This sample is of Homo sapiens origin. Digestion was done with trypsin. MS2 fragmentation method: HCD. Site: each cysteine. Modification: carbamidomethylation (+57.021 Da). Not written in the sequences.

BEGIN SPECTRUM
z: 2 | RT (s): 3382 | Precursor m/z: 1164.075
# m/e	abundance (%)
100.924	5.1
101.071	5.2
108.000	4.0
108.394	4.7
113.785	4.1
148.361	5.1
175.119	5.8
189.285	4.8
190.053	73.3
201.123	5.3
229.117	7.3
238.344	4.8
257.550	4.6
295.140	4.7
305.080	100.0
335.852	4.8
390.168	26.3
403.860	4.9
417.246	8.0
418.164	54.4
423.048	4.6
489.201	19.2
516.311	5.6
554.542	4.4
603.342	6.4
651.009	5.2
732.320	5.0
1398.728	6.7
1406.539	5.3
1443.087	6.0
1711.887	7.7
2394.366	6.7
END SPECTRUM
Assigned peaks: 175.119 [y_1] | 417.246 [y_3] | 516.311 [y_4] | 603.342 [y_5] | 190.053 [b_1] | 305.080 [b_2] | 418.164 [b_3] | 489.201 [b_4] | 390.168 [a_3] | 201.123 [internal-LS] | 229.117 [internal-DL] | 101.071 [immonium Q]
Match: [Acetyl]-M[Oxidation]DLAQPSQPVDELELSVLER (good)
Modifications: acetylation on the N-terminus and oxidation on M1
Elemental formula: C99H163N25O37S
Intensity explained: 75%
Protein: TPA-induced transmembrane protein (TTMP, Q5BVD1)
Species: Homo sapiens
Order not fixed by the main ion series: Q5-L15, L18-E19